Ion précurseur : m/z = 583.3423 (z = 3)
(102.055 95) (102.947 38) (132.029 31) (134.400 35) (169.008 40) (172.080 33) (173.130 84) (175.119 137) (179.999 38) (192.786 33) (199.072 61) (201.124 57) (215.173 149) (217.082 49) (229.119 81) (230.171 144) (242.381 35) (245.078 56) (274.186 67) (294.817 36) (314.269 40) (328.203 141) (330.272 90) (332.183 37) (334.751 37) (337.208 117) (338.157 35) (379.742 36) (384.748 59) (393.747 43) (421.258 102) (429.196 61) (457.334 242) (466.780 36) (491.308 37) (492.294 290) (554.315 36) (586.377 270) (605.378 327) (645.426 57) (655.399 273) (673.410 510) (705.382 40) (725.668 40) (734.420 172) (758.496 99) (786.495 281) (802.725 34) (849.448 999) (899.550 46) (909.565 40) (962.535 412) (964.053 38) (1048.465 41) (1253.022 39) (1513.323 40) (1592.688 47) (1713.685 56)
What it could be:
  K(+229.16)VESLLDELAFVR	0.99
Modifications: a TMT 6/10/11-plex tag on K1
Molecular formula: C77[13C]4H135N18[15N]O23
Calculated mass: 1747.0083 Da
Error: -1.8 ppm
Bonds covered: 11 of 12
Taxon: Mus musculus
Observed mass: 1747.005 Da
Peak labels:
y7+: 849.45
b4+: 673.41
y8+: 962.54
y5+: 605.38
y4+: 492.29
b5+: 786.50
b4-H2O+: 655.40
b3+: 586.38
b2+: 457.33
y6+: 734.42
whole tag: 230.17
b4-H2O++: 328.20
y1+: 175.12
b4++: 337.21
y3+: 421.26
a5+: 758.50
imm(E): 102.06
a1+: 330.27
int(SL-CO): 173.13
int(VE): 229.12
y2+: 274.19
int(ES-H2O): 199.07
int(DELA): 429.20
b5-H2O++: 384.75
int(SL): 201.12
int(DE): 245.08
int(ES): 217.08
b5++: 393.75

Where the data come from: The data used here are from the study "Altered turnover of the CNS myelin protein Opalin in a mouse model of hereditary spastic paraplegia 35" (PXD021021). The biological material was derived from Mus musculus. Myelin purified from brain by sucrose gradient; acetone precipitation, DTT reduction, acrylamide alkylation, trypsin digestion, TMTsixplex labelling, OFFGEL fractionation (12 fractions), StageTip desalting; Easy-nLC C18 60 min gradient, Orbitrap Velos HCD top10. The protease used was trypsin. Instrument | LTQ Orbitrap Velos. Peaks come from MaxQuant's processed lists, in which most multiply charged fragments are given as 1+.